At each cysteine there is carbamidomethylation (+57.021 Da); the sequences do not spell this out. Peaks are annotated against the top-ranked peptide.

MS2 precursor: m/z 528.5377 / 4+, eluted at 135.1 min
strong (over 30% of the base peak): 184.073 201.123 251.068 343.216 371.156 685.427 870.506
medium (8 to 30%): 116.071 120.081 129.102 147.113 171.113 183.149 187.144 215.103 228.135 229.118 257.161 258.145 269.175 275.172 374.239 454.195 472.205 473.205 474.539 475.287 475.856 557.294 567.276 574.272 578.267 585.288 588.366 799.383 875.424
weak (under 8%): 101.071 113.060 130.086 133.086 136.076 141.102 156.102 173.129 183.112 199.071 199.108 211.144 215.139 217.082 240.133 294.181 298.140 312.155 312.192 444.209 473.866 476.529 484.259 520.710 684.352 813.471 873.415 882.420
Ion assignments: 147.11 is y(1) +K, 275.17 is y(2) +Q, 374.24 is y(3) +V, 475.29 is y(4) +T, 588.37 is y(5) +L, 685.43 is y(6) +P, 343.22 is y(6)^2, 870.51 is y(9) +GGA, 229.12 is b(2) +DL, 129.10 is y(1)-H2O, 130.09 is y(1)-NH3, 257.16 is y(2)-H2O, 258.15 is y(2)-NH3, 201.12 is a(2), 228.14 is int. LGG, 294.18 is int. LPT-H2O, 312.19 is int. LPT, 371.16 is int. PTGD, 472.21 is int. PTGDT, 585.29 is int. PTGDTL, 101.07 is Q immonium
Putative IDs:
#1 DLPTGDTLVDTLGGAPLTVQK 0.90
Molecular formula: C92H155N23O33; Calculated mass: 2110.1158 Da; From protein: FAS1 domain-containing protein (D9Q98_005864, A0A9D4TXN0); Protein positions: 330-350; Precursor neutral mass: 2110.122 Da; Stretches of unproven order: D1-L2, P3-L12, G13-A15

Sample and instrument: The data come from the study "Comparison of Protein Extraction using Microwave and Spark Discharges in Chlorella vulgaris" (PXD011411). The sample derives from Chlorella vulgaris. Experimental condition: material: whole cells; treatment: spark discharge; extract: pellet; time: directly processed. The digesting enzyme was trypsin. Note that the data were acquired on Q Exactive with HCD fragmentation.